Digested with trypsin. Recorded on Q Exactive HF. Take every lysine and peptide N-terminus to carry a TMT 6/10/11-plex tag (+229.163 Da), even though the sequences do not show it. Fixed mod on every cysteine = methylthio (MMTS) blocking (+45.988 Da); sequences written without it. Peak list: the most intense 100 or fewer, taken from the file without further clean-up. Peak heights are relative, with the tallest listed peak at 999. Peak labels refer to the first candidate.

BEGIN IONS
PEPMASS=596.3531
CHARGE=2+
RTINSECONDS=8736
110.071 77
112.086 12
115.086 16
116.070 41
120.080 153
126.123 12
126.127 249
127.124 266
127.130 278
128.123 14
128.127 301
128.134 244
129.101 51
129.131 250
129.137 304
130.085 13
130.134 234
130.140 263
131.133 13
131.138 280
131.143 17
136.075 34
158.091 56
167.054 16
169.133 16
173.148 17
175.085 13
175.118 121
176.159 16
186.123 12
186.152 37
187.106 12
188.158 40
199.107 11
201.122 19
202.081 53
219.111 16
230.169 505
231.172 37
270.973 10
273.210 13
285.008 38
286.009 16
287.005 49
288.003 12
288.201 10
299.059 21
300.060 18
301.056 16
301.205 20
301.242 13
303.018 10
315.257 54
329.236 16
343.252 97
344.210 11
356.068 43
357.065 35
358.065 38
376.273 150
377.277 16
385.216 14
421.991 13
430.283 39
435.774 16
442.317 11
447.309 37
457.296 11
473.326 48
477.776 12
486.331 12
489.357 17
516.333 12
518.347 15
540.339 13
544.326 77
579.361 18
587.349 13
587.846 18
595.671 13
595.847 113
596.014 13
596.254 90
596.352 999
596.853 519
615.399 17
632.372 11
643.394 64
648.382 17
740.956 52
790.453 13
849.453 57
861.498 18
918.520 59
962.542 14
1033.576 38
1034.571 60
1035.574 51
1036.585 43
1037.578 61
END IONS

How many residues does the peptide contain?
It contains 9 residues.

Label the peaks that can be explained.
175.118 y1, 648.382 y6, 849.453 y8, 343.252 b1, 430.283 b2, 544.326 b3, 643.394 b4, 861.498 b6, 918.520 b7, 158.091 y1-NH3, 385.216 y4-NH3, 315.257 a1, 516.333 a3, 615.399 a4, 587.349 precursor-H2O++, 596.352 precursor++, 112.086 imm. R-NH3, 120.080 imm. F, 230.169 tag ion, 126.123 reporter, 126.127 reporter, 127.124 reporter, 127.130 reporter, 128.123 reporter, 128.127 reporter, 128.134 reporter, 129.131 reporter, 129.137 reporter, 130.134 reporter, 130.140 reporter, 131.133 reporter, 131.138 reporter, 131.143 reporter, 231.172 tag ion isotope, 587.846 precursor-H2O++ isotope, 596.853 precursor++ isotope

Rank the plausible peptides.
LSNVFAGVR - 0.99

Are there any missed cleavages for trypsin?
No.

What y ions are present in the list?
y1, y6 and y8.